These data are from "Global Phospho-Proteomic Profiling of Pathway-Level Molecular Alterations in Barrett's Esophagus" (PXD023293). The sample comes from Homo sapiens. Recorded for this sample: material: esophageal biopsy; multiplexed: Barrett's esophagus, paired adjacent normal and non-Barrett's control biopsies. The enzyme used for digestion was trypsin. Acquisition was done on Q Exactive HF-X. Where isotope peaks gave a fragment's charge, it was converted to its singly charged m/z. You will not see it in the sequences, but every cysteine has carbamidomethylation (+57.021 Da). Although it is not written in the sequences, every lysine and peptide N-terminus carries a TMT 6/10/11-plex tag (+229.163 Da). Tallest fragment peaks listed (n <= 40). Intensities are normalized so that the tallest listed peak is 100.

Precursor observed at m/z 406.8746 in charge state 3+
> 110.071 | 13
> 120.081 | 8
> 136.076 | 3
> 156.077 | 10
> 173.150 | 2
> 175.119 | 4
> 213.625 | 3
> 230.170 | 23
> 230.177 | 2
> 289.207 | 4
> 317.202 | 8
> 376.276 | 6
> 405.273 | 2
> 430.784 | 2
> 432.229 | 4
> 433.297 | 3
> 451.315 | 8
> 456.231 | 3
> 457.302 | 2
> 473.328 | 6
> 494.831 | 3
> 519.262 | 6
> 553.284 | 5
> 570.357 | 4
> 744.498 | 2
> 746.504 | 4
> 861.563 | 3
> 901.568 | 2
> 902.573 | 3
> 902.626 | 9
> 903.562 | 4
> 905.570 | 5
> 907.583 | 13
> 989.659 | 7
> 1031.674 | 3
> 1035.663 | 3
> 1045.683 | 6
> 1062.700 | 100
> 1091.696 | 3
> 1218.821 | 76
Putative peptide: SDSFPGSHR
Conf.: 0.90
Chemical formula: C49[13C]4H80N15[15N]O17
Backbone bonds with an ion: 6 of 8
Protein's organism: Homo sapiens
Order not shown by the fragments: G6-H8
Fragment assignments: 175.119 is y1, 456.231 is y4, 553.284 is y5, 317.202 is b1, 432.229 is b2, 519.262 is b3, 289.207 is a1, 110.071 is H immonium, 120.081 is F immonium, 230.170 is tag ion